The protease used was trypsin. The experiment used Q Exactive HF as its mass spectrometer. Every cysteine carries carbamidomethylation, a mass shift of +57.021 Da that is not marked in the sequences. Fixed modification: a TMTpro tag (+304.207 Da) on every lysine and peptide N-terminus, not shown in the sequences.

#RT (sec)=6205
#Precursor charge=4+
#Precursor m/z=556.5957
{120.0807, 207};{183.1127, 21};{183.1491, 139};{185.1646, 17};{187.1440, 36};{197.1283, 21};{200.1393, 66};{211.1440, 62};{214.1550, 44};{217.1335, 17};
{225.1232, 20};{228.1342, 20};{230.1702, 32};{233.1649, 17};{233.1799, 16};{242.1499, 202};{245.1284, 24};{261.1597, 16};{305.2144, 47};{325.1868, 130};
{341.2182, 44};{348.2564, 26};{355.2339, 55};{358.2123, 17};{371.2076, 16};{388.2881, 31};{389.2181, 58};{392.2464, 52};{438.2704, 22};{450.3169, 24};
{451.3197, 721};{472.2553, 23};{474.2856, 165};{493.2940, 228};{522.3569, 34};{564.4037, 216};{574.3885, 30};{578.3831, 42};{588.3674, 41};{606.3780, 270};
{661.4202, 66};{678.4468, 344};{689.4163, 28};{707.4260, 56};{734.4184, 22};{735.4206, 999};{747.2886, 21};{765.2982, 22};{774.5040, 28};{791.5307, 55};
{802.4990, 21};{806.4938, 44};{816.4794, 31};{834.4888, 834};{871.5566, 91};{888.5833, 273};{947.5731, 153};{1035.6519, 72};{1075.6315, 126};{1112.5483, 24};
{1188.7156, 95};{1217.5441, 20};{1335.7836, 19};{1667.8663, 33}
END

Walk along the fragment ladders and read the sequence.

The precursor, m/z 556.5957 with charge state 4+, has neutral mass 2222.354 Da.

y ions in order from the C-terminus, measured from water plus a proton (19.018):
y1 451.3197: +432.3019 = K(+304.21)
y2 564.4037: +113.0840 = L/I
y3 678.4468: +114.0431 = N
y4 791.5307: +113.0839 = L/I
y5 888.5833: +97.0526 = P
y6 1035.6519: +147.0686 = F
Interval from the last y ion to the full peptide (MH+): 1187.71 = a gap, not read here

The b series is read from the N-terminus and starts from a proton (1.007):
b1 392.2464: +391.2391 = S with the terminal +304.21
b2 493.2940: +101.0476 = T
b3 606.3780: +113.0840 = L/I
b4 735.4206: +129.0426 = E
b5 834.4888: +99.0682 = V
b6 947.5731: +113.0843 = L/I
b7 1075.6315: +128.0584 = Q
b8 1188.7156: +113.0841 = L/I
b9 1335.7836: +147.0680 = F

Calculated mass 2222.354 Da; matched peptide STLEVLQLFPINIK. Note that the steps do not separate L from I.

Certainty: very strong, 99%
Annotation: immonium F = 120.0807; int(PI-CO) = 183.1491; int(IN-CO) = 200.1393; int(PI) = 211.1440; int(LQ-CO) = 214.1550; int(FP-CO) = 217.1335; int(IN) = 228.1342; int(LF-CO) = 233.1649; int(LQ) = 242.1499; int(FP) = 245.1284; int(LF) = 261.1597; intact tag = 305.2144; int(PIN) = 325.1868; int(VLQ) = 341.2182; int(LQL) = 355.2339; int(LFP) = 358.2123; int(QLF) = 389.2181; b1 = 392.2464; int(PINI) = 438.2704; y1 = 451.3197; int(FPIN) = 472.2553; b2 = 493.2940; y2 = 564.4037; a3 = 578.3831; b3-H2O = 588.3674; b3 = 606.3780; y3-NH3 = 661.4202; y3 = 678.4468; a4 = 707.4260; b4 = 735.4206; y4-NH3 = 774.5040; y4 = 791.5307; a5 = 806.4938; b5-H2O = 816.4794; b5 = 834.4888; y5-NH3 = 871.5566; y5 = 888.5833; b6 = 947.5731; y6 = 1035.6519; b7 = 1075.6315; b8 = 1188.7156; b9 = 1335.7836